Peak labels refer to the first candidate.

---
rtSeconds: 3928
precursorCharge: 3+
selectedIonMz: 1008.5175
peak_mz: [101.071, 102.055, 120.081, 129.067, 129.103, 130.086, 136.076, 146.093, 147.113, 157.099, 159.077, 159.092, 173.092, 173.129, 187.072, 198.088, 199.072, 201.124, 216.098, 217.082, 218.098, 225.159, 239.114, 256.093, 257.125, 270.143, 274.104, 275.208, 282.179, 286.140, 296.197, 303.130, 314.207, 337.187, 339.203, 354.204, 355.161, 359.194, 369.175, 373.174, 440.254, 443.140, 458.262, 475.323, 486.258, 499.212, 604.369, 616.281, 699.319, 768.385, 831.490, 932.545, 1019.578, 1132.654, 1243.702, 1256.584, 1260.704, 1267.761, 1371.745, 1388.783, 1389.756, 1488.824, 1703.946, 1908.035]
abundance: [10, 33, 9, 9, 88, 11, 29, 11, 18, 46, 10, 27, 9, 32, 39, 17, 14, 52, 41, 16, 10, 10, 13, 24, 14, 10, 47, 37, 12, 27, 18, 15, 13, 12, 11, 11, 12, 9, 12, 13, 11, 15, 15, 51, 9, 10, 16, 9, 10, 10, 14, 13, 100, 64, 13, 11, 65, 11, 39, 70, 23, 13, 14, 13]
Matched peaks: y1 +K (147.113); y2 +K (275.208); y4 +SI (475.323); y5 +E (604.369); y7 +NI (831.490); y8 +T (932.545); y9 +S (1019.578); y10 +I (1132.654); y11 +Q (1260.704); y12 +Q (1388.783); b2 +VG (157.099); b3 +E (286.140); b4 +S (373.174); b5 +L (486.258); y1-NH3 (130.086); y8-NH3++ (458.262); y11-NH3 (1243.702); y12-NH3 (1371.745); b4-H2O (355.161); a2 (129.103); internal GE-CO (159.077); internal TA (173.092); internal SL-CO (173.129); internal GE (187.072); internal TN-H2O (198.088); internal ES-H2O (199.072); internal SL (201.124); internal TN (216.098); internal ES (217.082); internal GES-H2O (256.093); internal QQ (257.125); internal GES (274.104); internal STN (303.130); Imm-Q (101.071); Imm-E (102.055)
Interpretation: VGESLSTNMTETANTVQQISTNIESIKK
Confidence: firm
Mods: none; Calculated mass: 3022.5129 Da; Matched intensity: 74%; Bonds covered: 14 of 27; Protein match: HAMP domain-containing protein (FUT82_10275, A0AAE6IU31); Protein positions: 386-413; Precursor neutral mass: 3022.531 Da

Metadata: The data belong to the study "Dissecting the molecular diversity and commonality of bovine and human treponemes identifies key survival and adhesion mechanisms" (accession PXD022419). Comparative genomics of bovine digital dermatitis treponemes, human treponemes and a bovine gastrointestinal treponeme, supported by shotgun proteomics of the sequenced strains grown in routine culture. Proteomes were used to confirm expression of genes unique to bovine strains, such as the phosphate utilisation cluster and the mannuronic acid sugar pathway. Sample conditions: material: cell pellet. The enzyme used for digestion was trypsin. Spectrometer: Q Exactive.